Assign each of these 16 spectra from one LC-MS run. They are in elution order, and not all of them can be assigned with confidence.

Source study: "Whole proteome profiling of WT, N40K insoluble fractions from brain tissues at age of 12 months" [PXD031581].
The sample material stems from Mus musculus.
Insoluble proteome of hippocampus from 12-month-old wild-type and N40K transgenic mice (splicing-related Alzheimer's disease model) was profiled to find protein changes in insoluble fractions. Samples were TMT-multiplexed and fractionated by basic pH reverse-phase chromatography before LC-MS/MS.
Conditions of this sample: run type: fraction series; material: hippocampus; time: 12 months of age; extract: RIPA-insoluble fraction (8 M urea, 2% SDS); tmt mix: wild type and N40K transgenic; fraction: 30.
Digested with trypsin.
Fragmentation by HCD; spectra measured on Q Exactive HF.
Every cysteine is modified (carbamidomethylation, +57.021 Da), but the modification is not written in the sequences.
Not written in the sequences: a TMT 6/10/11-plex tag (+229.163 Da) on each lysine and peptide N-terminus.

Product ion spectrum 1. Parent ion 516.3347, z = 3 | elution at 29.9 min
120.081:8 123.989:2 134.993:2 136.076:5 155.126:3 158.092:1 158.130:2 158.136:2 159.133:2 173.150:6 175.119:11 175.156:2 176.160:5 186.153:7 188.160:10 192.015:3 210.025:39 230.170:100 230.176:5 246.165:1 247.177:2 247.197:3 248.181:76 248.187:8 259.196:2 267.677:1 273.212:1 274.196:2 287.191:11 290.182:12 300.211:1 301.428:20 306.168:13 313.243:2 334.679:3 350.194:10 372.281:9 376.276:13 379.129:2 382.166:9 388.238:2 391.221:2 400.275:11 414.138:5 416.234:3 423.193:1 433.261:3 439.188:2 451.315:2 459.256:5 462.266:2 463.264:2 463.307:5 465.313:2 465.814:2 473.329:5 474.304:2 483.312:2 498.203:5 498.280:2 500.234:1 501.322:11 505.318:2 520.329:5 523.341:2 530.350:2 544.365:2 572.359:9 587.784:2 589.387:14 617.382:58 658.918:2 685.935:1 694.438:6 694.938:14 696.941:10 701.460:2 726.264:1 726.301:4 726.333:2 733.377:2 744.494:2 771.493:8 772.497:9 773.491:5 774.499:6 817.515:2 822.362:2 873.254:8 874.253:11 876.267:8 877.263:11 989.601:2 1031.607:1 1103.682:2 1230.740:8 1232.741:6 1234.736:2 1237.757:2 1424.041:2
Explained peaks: cleaved tag at 230.170 | a1 at 259.196 | b1 at 287.191 | a2 at 372.281 | y1 at 376.276 | b2 at 400.275 | y2 at 463.307 | b5 2+ at 465.313 | b5 2+ M+1 at 465.814 | a3 at 473.329 | b3-H2O at 483.312 | b3 at 501.322 | y3 at 520.329 | y6 2+ at 523.341 | int TAK at 530.350 | a4 at 544.365 | b4 at 572.359 | y4 at 617.382
Plausible peptides:
1. GLTAKPGSK as its M+1 isotope (99%)

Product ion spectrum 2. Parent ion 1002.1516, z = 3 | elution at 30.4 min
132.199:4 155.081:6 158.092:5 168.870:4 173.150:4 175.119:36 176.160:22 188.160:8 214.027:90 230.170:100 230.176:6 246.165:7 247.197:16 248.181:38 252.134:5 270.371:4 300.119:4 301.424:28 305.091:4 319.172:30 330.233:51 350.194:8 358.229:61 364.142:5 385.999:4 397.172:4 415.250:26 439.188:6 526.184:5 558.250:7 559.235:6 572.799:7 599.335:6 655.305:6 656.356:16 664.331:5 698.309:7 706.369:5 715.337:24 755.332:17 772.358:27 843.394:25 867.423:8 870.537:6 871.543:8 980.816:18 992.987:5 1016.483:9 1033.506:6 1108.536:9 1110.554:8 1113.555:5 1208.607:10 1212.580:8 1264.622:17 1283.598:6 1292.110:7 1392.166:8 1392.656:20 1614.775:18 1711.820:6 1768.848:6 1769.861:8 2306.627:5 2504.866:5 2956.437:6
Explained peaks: y1-NH3 at 158.092 | y1 at 175.119 | cleaved tag at 230.170 | int GPP at 252.134 | int P[Oxidation]GE at 300.119 | y3 at 319.172 | a1 at 330.233 | b1 at 358.229 | int PP[Oxidation]GE at 397.172 | b2 at 415.250 | b4 at 599.335 | b5 at 656.356 | y7-NH3 at 698.309 | y7 at 715.337 | y8-NH3 at 755.332 | y8 at 772.358 | y9 at 843.394 | p-CH4SO 3+ at 980.816 | b9 at 1016.483 | b22-NH3 2+ at 1108.536 | y12 at 1110.554 | b11-NH3 at 1212.580 | y14 at 1264.622
Plausible peptides:
1. QGPSGSSGERGPP[Oxidation]GPM[Oxidation]GPPGLAGPP[Oxidation]GESGR (20%)
2. QGPSGSSGERGP[Oxidation]P[Oxidation]GPMGPPGLAGPP[Oxidation]GESGR (5%)
3. QGPSGSSGERGPP[Oxidation]GP[Oxidation]MGPPGLAGPP[Oxidation]GESGR (5%)

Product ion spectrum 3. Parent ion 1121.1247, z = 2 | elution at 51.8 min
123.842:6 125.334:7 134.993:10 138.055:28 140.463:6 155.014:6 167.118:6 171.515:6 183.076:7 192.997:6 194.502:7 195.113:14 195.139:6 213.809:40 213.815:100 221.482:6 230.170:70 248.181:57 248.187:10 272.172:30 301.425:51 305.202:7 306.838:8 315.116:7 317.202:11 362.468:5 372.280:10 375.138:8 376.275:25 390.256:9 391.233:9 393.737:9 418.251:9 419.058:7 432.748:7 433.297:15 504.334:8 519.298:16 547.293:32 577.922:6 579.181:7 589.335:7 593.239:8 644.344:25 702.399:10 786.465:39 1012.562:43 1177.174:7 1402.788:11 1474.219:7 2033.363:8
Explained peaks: cleaved tag at 230.170 | b1 at 317.202 | y1 at 376.275 | a2 at 390.256 | int PPPV at 391.233 | b2 at 418.251 | y2 at 433.297 | y3 at 504.334 | a3 at 519.298 | b3 at 547.293 | b4 at 644.344 | y6 at 786.465 | y8 at 1012.562 | y12 at 1402.788
Plausible peptides:
1. STEPPPPPPVPEPANAGK as its M+1 isotope (99%)

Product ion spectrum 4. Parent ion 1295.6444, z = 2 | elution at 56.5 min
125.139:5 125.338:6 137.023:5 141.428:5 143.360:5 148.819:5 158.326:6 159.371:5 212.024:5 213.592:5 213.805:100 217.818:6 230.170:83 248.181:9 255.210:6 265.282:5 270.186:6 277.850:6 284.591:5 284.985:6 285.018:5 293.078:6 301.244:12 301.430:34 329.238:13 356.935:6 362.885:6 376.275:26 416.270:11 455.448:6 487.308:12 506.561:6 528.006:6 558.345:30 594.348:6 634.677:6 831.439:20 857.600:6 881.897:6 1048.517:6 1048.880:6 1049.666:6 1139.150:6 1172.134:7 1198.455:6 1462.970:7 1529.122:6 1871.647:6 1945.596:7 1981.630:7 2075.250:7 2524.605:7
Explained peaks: cleaved tag at 230.170 | a1 at 301.244 | b1 at 329.238 | y1 at 376.275 | b2 at 416.270 | b3 at 487.308 | b4 at 558.345 | y3 at 594.348 | b7 at 831.439
Plausible peptides:
1. VSAAASDESVAGDSGVYEASMK as its M+1 isotope (90%)

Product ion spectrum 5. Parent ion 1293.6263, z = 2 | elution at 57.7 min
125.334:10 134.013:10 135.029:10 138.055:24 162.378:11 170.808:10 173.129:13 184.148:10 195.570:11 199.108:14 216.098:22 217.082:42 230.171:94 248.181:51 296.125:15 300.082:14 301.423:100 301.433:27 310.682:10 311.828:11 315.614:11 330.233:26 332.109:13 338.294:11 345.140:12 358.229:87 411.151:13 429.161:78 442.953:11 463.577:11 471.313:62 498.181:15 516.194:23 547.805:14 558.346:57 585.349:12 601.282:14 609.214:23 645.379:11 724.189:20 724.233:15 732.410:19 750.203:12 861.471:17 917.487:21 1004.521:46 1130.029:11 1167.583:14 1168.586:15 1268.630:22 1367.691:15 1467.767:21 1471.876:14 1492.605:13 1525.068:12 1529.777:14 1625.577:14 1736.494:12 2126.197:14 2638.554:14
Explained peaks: y2-H2O at 216.098 | y2-NH3 at 217.082 | cleaved tag at 230.171 | a1 at 330.233 | int TDD at 332.109 | y3-H2O at 345.140 | b1 at 358.229 | int PTDD at 429.161 | b2 at 471.313 | int PTDDS at 516.194 | b3 at 558.346 | b4 at 645.379 | b5 at 732.410 | b7 at 917.487 | b8 at 1004.521 | b9 at 1167.583 | b9 M+1 at 1168.586 | b10 at 1268.630 | b11 at 1367.691
Plausible peptides:
1. QLSSSQGSYTVVQPTDDSLEQS as its M+1 isotope (90%)

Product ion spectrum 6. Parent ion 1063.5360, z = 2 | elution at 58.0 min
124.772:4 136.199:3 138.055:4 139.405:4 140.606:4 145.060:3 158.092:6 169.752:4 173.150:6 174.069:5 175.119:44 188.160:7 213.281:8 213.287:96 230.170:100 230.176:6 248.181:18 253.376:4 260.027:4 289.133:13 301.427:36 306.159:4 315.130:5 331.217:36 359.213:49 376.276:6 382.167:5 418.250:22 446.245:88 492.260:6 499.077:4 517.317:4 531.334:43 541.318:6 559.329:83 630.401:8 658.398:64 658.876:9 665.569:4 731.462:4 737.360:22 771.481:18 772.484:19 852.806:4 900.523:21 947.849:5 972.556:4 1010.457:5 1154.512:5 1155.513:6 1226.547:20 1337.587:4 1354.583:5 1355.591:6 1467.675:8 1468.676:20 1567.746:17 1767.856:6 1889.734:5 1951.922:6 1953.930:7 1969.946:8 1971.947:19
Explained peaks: int GS at 145.060 | y1-NH3 at 158.092 | y1 at 175.119 | cleaved tag at 230.170 | y2-NH3 at 289.133 | y2 at 306.159 | a1 at 331.217 | b1 at 359.213 | a2 at 418.250 | b2 at 446.245 | y4 at 492.260 | a3 at 531.334 | b3-H2O at 541.318 | b3 at 559.329 | a4 at 630.401 | b4 at 658.398 | y7 at 737.360 | b5 at 771.481 | b5 M+1 at 772.484 | b6 at 900.523 | y10 at 1010.457 | y12 at 1154.512 | y12 M+1 at 1155.513 | y14 at 1354.583 | y14 M+1 at 1355.591 | y15 at 1467.675 | y15 M+1 at 1468.676
Plausible peptides:
1. ESLVLEAGSGSEGSTSVMR as its M+1 isotope (99%)

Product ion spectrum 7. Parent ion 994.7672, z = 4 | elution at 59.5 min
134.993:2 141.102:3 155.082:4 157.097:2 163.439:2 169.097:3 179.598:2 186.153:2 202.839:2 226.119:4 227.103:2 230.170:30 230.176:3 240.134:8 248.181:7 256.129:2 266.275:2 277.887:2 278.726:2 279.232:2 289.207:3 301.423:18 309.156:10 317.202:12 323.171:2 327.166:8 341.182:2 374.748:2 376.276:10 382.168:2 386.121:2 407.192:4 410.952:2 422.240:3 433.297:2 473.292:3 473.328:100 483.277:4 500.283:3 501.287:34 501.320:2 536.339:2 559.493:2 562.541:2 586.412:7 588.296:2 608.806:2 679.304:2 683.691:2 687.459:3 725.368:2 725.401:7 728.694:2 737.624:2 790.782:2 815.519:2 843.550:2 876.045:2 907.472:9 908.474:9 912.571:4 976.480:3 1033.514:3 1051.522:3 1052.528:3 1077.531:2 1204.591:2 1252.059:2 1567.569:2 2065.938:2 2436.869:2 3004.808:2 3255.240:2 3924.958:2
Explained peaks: int PA-CO at 141.102 | int PG at 155.082 | int PA at 169.097 | int PGA at 226.119 | int PE at 227.103 | cleaved tag at 230.170 | int PAA at 240.134 | int SPA at 256.129 | a1 at 289.207 | b1 at 317.202 | int SPAA at 327.166 | int PAAT at 341.182 | y1 at 376.276 | int PPPD at 407.192 | a3 at 473.292 | y2 at 473.328 | b3-H2O at 483.277 | b3 at 501.287 | y3 at 586.412 | y4 at 687.459 | y6 at 815.519 | b7 at 907.472 | b7 M+1 at 908.474 | y7 at 912.571 | b9-H2O at 1033.514 | b9 at 1051.522 | b9 M+1 at 1052.528
Plausible peptides:
1. SPSPPPDGSPAATPEIRVN[Deamidated]HEPEPASGASPGATIPK as its M+1 isotope (75%)
2. SPSPPPDGSPAATPEIRVNHEPEPASGASPGATIPK as its M+2 isotope (15%)

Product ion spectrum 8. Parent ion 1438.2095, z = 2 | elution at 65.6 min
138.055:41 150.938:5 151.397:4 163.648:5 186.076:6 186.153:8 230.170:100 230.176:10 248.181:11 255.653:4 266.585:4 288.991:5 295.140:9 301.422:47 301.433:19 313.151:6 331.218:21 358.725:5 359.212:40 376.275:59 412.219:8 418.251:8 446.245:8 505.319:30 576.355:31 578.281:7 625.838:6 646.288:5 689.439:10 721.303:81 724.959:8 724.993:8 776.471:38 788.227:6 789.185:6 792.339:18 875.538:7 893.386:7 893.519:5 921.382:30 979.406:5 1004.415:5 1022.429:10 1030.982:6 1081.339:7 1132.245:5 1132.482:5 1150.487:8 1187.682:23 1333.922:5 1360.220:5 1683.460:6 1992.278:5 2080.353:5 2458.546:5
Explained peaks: cleaved tag at 230.170 | int PSQ-H2O at 295.140 | int PSQ at 313.151 | a1 at 331.218 | b1 at 359.212 | y1 at 376.275 | int PSQV at 412.219 | a2 at 418.251 | b2 at 446.245 | y2 at 505.319 | y3 at 576.355 | a3 at 578.281 | y4 at 689.439 | b4 at 721.303 | y5 at 776.471 | b5 at 792.339 | y6 at 875.538 | a6 at 893.386 | b6 at 921.382 | b7-H2O at 1004.415 | b7 at 1022.429 | b8-H2O at 1132.482 | b8 at 1150.487 | y9 at 1187.682
Plausible peptides:
1. ESCDAETQTSTTFPSQVSLAEK as its M+1 isotope (99%)

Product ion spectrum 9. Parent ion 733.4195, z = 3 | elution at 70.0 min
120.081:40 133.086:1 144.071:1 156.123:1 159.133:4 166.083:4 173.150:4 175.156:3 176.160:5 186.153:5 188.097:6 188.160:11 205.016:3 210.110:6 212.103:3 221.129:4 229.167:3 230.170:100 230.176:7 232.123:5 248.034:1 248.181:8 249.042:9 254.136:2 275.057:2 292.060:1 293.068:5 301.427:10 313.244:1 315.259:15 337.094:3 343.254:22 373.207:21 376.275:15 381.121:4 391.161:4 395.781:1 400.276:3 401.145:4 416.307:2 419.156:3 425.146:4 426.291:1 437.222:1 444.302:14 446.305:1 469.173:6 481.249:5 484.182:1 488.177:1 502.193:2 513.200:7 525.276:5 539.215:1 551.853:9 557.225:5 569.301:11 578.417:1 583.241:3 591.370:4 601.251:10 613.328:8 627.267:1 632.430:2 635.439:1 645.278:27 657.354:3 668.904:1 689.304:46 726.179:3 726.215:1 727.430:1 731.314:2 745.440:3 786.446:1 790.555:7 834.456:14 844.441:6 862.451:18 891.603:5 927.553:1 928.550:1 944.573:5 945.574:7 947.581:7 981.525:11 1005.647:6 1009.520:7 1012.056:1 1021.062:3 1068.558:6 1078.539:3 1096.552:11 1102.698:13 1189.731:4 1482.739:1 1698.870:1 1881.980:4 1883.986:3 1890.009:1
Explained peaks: F immonium at 120.081 | cleaved tag at 230.170 | a1 at 315.259 | b1 at 343.254 | y1 at 376.275 | y3 2+ at 395.781 | a2 at 416.307 | int FD[Dehydrated]SS at 419.156 | b2-H2O at 426.291 | b2 at 444.302 | y4 2+ at 446.305 | y6 2+ at 551.853 | b3 at 591.370 | y8 2+ at 668.904 | int PNTGK at 727.430 | y3 at 790.555 | a6 at 834.456 | b6-H2O at 844.441 | b6 at 862.451 | y4 at 891.603 | a7 at 981.525 | y5 at 1005.647 | b7 at 1009.520 | a8 at 1068.558 | b8-H2O at 1078.539 | b8 at 1096.552 | y6 at 1102.698 | y7 at 1189.731
Plausible peptides:
1. LTFD[Dehydrated]SSFSPNTGKK (55%)
2. LTFDS[Dehydrated]SFSPNTGKK (15%)
3. LTFDSS[Dehydrated]FSPNTGKK (15%)

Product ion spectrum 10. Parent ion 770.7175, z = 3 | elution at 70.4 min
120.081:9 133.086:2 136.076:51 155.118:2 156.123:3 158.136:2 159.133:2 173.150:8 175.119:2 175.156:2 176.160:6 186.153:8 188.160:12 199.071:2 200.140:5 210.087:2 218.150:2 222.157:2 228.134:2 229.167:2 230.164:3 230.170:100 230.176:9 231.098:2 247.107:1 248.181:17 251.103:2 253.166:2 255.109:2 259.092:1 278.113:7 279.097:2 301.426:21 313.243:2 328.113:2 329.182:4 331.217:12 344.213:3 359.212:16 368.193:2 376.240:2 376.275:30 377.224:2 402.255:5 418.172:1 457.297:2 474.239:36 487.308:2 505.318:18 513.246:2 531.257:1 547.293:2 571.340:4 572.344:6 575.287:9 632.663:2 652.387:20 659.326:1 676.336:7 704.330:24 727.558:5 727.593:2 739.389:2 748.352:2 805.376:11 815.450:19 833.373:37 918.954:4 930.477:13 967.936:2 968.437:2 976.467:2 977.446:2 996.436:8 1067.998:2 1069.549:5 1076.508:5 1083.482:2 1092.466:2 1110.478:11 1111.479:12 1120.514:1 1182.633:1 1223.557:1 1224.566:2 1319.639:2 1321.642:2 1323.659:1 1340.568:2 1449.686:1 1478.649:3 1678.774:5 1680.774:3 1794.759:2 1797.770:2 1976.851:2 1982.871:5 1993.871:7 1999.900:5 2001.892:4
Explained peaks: F immonium at 120.081 | Y immonium at 136.076 | int NL-CO at 200.140 | int NL at 228.134 | cleaved tag at 230.170 | int TE at 231.098 | int DY-CO at 251.103 | y2 2+ at 253.166 | int EE at 259.092 | int YN at 278.113 | int DY at 279.097 | a1 at 331.217 | b1 at 359.212 | y1 at 376.275 | b2 at 474.239 | y2-H2O at 487.308 | y2 at 505.318 | a3 at 547.293 | b3 at 575.287 | y3 at 652.387 | a4 at 676.336 | b4 at 704.330 | a5 at 805.376 | y4 at 815.450 | b5 at 833.373 | y5 at 930.477 | a6 at 968.437 | b6 at 996.436 | y6-NH3 at 1069.549 | b7-H2O at 1092.466 | b7 at 1110.478 | b7 M+1 at 1111.479 | y7-NH3 at 1182.633 | b8 at 1223.557 | b8 M+1 at 1224.566
Plausible peptides:
1. EDTEEYNLRDYFEK as its M+1 isotope (35%)
2. EDTEEYN[Deamidated]LRDYFEK (30%)
3. EDTEEYNLR[Deamidated]DYFEK (25%)

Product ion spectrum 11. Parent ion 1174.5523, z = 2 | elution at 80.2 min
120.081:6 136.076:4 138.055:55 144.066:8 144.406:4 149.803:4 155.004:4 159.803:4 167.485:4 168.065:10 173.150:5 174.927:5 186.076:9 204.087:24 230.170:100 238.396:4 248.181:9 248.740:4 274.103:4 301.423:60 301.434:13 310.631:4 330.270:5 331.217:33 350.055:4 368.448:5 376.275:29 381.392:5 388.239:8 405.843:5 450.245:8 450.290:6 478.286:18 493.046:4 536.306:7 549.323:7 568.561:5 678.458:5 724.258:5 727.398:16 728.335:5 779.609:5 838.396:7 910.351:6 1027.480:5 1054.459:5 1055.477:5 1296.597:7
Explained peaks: F immonium at 120.081 | cleaved tag at 230.170 | b1 at 331.217 | y1 at 376.275 | a2 at 450.290 | b2 at 478.286 | y2 at 536.306 | b3 at 549.323 | b5 at 838.396 | b9 at 1296.597
Plausible peptides:
1. TFACESELEAEEWCK as its M+1 isotope (99%)

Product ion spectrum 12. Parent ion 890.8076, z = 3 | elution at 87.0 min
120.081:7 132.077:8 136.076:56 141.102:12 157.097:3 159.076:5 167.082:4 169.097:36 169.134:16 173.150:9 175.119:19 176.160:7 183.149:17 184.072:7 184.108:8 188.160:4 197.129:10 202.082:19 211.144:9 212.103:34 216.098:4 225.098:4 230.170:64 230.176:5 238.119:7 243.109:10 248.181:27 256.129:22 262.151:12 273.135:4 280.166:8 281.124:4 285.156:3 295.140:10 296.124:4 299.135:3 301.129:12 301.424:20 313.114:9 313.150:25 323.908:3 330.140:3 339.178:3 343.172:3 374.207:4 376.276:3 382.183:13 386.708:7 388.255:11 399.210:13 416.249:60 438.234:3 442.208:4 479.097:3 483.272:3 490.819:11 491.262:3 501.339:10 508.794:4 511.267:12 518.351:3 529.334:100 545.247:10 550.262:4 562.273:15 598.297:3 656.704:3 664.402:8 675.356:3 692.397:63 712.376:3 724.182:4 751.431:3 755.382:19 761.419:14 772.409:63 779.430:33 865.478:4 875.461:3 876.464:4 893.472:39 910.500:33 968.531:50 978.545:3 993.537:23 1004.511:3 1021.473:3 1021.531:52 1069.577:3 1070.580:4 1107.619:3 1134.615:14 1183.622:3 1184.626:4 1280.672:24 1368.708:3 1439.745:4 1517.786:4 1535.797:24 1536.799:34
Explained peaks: Y immonium at 136.076 | int PA-CO at 141.102 | int AS at 159.076 | int PA at 169.097 | int PV-CO at 169.134 | y1 at 175.119 | int IP-CO at 183.149 | int SN-H2O at 184.072 | int PN-CO at 184.108 | int PV at 197.129 | int SN at 202.082 | int IP at 211.144 | int PN at 212.103 | int NT at 216.098 | int HS at 225.098 | cleaved tag at 230.170 | int PAS-H2O at 238.119 | int NQ at 243.109 | int PAS at 256.129 | y2 at 262.151 | int YH-CO at 273.135 | int SPN-H2O at 281.124 | int PNT-H2O at 295.140 | int SPN at 299.135 | int YH at 301.129 | int PNT at 313.150 | int SNQ at 330.140 | int PIY at 374.207 | y3-NH3 at 382.183 | y6 2+ at 386.708 | a1 at 388.255 | y3 at 399.210 | b1 at 416.249 | a2 at 501.339 | int PIYH at 511.267 | b2 at 529.334 | y4-NH3 at 545.247 | y4 at 562.273 | int PIYHS at 598.297 | a3 at 664.402 | y5 at 675.356 | b3 at 692.397 | a4 at 751.431 | y6-NH3 at 755.382 | b4-H2O at 761.419 | y6 at 772.409 | b4 at 779.430 | a5 at 865.478 | b5-H2O at 875.461 | b5-H2O M+1 at 876.464 | b5 at 893.472 | y8 at 968.531 | a6 at 993.537 | b6-NH3 at 1004.511 | b6 at 1021.531 | y9 at 1069.577 | y9 M+1 at 1070.580 | b7 at 1134.615 | y10 at 1183.622 | y10 M+1 at 1184.626 | y11 at 1280.672 | y14-H2O at 1517.786 | y14 at 1535.797 | y14 M+1 at 1536.799
Plausible peptides:
1. WLYSNQIPASPNTPVPIYHSR as its M+1 isotope (99%)

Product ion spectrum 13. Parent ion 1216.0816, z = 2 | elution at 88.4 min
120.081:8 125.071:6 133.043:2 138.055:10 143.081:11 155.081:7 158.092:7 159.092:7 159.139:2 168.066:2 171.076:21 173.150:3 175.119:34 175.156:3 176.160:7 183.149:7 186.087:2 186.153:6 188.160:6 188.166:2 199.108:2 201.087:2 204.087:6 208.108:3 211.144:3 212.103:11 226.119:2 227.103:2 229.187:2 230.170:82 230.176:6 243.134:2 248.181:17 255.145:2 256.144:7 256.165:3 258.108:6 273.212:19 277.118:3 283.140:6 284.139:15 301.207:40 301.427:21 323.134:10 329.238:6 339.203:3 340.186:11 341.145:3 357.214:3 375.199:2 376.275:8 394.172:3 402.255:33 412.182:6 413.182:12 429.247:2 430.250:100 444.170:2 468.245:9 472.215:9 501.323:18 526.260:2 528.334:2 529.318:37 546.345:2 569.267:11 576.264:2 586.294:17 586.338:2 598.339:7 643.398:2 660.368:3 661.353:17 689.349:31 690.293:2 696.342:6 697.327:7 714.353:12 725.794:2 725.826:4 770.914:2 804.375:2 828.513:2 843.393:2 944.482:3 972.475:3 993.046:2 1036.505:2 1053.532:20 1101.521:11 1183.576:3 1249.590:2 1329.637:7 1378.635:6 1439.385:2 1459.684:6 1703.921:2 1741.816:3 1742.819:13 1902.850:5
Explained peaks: F immonium at 120.081 | C(cam) immonium at 133.043 | y1-NH3 at 158.092 | W immonium at 159.092 | y1 at 175.119 | int PL-CO at 183.149 | int NA at 186.087 | int EP-CO at 199.108 | int AE at 201.087 | int PL at 211.144 | int PN at 212.103 | int QP at 226.119 | int EP at 227.103 | cleaved tag at 230.170 | int LE at 243.134 | int PW-CO at 256.144 | int EQ at 258.108 | a1 at 273.212 | int EF at 277.118 | int PNA at 283.140 | int PW at 284.139 | b1 at 301.207 | int EPL at 340.186 | y3 at 375.199 | a2 at 402.255 | int PNAE at 412.182 | int PWE at 413.182 | b2 at 430.250 | int CPW at 444.170 | int PLEQ at 468.245 | y4-NH3 at 472.215 | a3 at 501.323 | b3 at 529.318 | y5-NH3 at 569.267 | y5 at 586.294 | a4 at 661.353 | b4 at 689.349 | y6-H2O at 696.342 | y6-NH3 at 697.327 | y6 at 714.353 | y7 at 843.393 | a6 at 944.482 | b6 at 972.475 | y9-NH3 at 1036.505 | y9 at 1053.532 | b7 at 1101.521 | y11 at 1329.637 | y14 at 1741.816 | y14 M+1 at 1742.819
Plausible peptides:
1. AEVCPWEFEPLEQPNAER as its M+1 isotope (55%)

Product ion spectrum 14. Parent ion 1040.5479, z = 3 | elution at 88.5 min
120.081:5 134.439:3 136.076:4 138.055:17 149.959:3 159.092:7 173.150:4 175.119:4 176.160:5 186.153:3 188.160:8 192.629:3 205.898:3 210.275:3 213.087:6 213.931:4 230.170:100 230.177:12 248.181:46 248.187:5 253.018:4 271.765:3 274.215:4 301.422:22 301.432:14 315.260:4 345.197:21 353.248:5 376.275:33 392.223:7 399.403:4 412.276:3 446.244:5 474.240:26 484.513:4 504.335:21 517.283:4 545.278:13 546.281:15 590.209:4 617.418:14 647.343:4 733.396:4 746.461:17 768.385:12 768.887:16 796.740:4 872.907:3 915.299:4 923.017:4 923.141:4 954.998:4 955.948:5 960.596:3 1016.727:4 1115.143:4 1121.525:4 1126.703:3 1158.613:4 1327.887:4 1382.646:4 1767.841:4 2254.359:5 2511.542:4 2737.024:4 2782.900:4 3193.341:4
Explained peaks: F immonium at 120.081 | Y immonium at 136.076 | cleaved tag at 230.170 | b1 at 345.197 | y1 at 376.275 | a2 at 446.244 | b2 at 474.240 | y2 at 504.335 | a3 at 517.283 | b3 at 545.278 | b3 M+1 at 546.281 | y3 at 617.418 | y4 at 746.461 | b9 2+ at 768.385 | b9 2+ M+1 at 768.887 | y6 at 960.596 | b15-NH3 2+ at 1121.525
Plausible peptides:
1. DEAPYKEEDVCDTFTIELQK as its M+2 isotope (90%)

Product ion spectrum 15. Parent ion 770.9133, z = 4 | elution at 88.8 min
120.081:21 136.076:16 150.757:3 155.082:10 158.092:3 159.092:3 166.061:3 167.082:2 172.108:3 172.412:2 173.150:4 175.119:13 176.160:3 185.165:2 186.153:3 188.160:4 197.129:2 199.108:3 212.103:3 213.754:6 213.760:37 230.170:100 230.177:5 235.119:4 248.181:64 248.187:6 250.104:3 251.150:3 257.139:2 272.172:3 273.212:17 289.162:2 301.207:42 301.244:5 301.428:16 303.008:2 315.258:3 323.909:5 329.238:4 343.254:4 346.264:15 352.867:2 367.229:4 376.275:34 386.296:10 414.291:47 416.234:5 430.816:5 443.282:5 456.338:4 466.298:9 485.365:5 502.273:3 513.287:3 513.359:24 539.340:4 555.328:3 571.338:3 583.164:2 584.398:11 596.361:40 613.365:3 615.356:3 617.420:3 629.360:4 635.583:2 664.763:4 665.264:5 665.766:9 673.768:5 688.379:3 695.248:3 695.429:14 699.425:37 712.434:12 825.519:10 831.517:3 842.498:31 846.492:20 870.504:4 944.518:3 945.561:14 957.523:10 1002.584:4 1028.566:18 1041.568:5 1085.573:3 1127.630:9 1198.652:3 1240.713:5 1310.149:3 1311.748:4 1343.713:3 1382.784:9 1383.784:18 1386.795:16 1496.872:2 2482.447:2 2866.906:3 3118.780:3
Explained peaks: F immonium at 120.081 | Y immonium at 136.076 | y1-NH3 at 158.092 | y1 at 175.119 | cleaved tag at 230.170 | y3 at 289.162 | b1 at 367.229 | b2 at 466.298 | y5 at 502.273 | b7 2+ at 555.328 | b3 at 613.365 | y6 at 615.356 | b4 at 712.434 | b5 at 825.519 | y9 at 944.518 | y10 at 1041.568
Plausible peptides:
1. HVFVIHFYQAEHPGFPTEVIVNGGR as its M+1 isotope (90%)

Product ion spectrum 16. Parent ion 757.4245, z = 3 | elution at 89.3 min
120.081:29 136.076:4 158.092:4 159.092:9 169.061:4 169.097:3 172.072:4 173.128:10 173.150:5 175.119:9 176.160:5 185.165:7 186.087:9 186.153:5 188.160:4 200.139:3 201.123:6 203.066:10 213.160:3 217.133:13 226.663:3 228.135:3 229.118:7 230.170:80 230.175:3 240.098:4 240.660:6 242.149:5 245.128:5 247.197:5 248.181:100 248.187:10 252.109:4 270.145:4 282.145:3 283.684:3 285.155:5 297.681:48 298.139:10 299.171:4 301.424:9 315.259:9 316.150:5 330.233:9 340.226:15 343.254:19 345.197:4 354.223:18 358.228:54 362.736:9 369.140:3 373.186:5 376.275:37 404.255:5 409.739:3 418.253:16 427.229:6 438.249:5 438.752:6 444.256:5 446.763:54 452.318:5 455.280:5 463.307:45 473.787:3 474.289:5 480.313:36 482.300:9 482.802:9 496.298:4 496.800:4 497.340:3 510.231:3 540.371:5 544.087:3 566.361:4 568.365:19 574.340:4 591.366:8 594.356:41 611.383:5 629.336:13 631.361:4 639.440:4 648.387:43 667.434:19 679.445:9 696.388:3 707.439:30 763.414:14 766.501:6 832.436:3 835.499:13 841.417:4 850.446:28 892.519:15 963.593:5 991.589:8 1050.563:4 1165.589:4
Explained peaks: int QG-CO at 158.092 | int SL-CO at 173.128 | int VL-CO at 185.165 | int QG at 186.087 | int NL-CO at 200.139 | int SL at 201.123 | int DS at 203.066 | int VL at 213.160 | int NL at 228.135 | int LD at 229.118 | cleaved tag at 230.170 | b2 2+ at 240.660 | int LQ at 242.149 | int HN at 252.109 | int QGV at 285.155 | b3 2+ at 297.681 | int LDS-H2O at 298.139 | int LQG at 299.171 | a1 at 315.259 | int LDS at 316.150 | b1 at 343.254 | b4 2+ at 354.223 | y1 at 376.275 | b5-NH3 2+ at 409.739 | b5 2+ at 418.253 | b6-NH3 2+ at 438.249 | b6-NH3 2+ M+1 at 438.752 | b6 2+ at 446.763 | a2 at 452.318 | y2 at 463.307 | b2 at 480.313 | b7 2+ at 496.298 | b7 2+ M+1 at 496.800 | a3 at 566.361 | y3-NH3 at 574.340 | y3 at 591.366 | b3 at 594.356 | y4-NH3 at 631.361 | y4 at 648.387 | a4 at 679.445 | b4 at 707.439 | y5 at 763.414 | y6-H2O at 832.436 | b5 at 835.499 | y6 at 850.446 | b6 at 892.519 | a7 at 963.593 | b7 at 991.589 | y8 at 1050.563 | y9 at 1165.589
Plausible peptides:
1. LHNLQGVLDSLSDGQSK as its M+1 isotope (99%)